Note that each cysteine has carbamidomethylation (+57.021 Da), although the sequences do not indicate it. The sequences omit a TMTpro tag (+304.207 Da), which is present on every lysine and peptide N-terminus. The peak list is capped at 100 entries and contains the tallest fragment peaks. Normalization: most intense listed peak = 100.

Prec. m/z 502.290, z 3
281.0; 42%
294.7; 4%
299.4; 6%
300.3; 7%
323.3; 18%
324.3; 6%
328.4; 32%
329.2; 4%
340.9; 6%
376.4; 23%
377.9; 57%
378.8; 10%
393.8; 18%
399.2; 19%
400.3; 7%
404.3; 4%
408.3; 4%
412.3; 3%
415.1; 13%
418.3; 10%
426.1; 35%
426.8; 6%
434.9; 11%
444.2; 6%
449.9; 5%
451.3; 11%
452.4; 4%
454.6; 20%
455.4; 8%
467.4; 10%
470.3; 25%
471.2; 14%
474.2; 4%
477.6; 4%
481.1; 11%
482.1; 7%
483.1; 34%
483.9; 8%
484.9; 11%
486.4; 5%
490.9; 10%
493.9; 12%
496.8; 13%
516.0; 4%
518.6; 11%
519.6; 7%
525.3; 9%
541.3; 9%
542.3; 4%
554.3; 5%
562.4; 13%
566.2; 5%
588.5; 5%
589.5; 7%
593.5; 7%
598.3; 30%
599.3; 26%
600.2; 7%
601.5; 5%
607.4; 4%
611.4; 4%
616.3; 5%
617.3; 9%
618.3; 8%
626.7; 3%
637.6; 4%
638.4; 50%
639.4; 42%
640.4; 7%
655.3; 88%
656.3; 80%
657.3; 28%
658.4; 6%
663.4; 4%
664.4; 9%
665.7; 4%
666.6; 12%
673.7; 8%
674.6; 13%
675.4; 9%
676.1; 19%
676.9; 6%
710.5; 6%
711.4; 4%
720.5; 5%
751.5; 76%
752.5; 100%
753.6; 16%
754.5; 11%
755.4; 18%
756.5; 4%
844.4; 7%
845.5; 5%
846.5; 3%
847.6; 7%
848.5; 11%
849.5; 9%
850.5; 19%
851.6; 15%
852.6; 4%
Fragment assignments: 399.2 y3; 470.3 y4; 541.3 y5; 598.3 y6; 655.3 y7; 328.4 y7(2+); 377.9 y8(2+); 490.9 y10(2+); 525.3 b2; 638.4 b3; 751.5 b4; 850.5 b5; 483.1 b7(2+); 518.6 b8(2+); 400.3 y3 iso1
Assignment: YGLLVGGAASHR [confident, 99%]
PTMs: only the fixed ones
Formula: C61[13C]7H110N18[15N]2O18
Theoretical neutral mass: 1503.8483 Da
Intensity explained: 33%
Bonds covered: 8 of 11
Taxon: Homo sapiens
Neutral mass: 1503.848 Da

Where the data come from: The sample was obtained from Homo sapiens. Sample details: material: retina (macular punch inferior to fovea); mixed in multiplex: post-mortem interval 12 h and 18 h, 7 donors; fraction: high pH fraction 31% acetonitrile. Protein cleavage by trypsin. Which instrument and fragmentation? Orbitrap Eclipse and CID. Low-resolution MS/MS; allow 0.5 m/z on fragment masses.